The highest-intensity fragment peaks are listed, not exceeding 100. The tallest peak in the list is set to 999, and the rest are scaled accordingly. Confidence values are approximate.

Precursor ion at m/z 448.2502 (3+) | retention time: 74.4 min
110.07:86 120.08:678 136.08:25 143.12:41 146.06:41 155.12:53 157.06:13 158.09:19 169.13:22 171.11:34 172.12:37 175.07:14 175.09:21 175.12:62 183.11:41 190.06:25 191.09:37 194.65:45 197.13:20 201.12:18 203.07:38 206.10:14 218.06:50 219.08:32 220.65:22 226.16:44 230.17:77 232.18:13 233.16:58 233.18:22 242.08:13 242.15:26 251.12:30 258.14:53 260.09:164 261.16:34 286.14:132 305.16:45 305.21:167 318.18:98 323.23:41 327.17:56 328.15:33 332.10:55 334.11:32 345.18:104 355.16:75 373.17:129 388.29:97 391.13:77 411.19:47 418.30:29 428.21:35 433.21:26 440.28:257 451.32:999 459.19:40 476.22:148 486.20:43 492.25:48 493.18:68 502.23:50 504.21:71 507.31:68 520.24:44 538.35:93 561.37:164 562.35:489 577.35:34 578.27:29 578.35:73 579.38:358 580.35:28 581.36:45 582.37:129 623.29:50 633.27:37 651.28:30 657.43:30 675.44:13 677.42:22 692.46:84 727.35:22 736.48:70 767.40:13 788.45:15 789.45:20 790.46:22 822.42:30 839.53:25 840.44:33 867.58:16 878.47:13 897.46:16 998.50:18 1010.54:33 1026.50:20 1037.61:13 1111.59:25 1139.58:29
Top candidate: MSDGLFLQK[+304.2071]
Certainty: 99%
PTMs: a TMTpro tag on K9; Calculated mass: 1341.7287 Da; Mass error: +0.0 ppm; Bonds covered: 7 of 8; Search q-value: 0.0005; Species: Rattus norvegicus; Residues the ladder does not order: M1-S2
Peak labels:
451.32  y1
120.08  Imm-F
562.35  y2-NH3
579.38  y2
305.21  whole tag
561.37  y2-H2O
260.09  int. SDG
476.22  a5
286.14  int. DGL
373.17  int. SDGL
318.18  int. GLF
692.46  y3
391.13  b4
504.21  b5
233.16  int. LF-CO
623.29  a6
226.16  y1(2+)
486.20  b5-H2O
143.12  int. GL-CO
203.07  int. SD
633.27  b6-H2O
191.09  a2
261.16  int. LF
171.11  int. GL
219.08  b2
334.11  b3
651.28  b6
433.21  int. DGLF
242.15  int. LQ
839.53  y4
175.07  int. SD-CO
675.44  y3-NH3
242.08  int. SDG-H2O

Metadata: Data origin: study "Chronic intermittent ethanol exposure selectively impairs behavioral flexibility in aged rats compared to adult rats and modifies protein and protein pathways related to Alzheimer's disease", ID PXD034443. Sample from Rattus norvegicus. The sample: material: hippocampus; time: young adult (8 weeks old at start); tmt mix: ethanol gavage and water gavage rats; fraction: 2. Proteins were digested with trypsin. For these measurements the instrument was Q Exactive HF.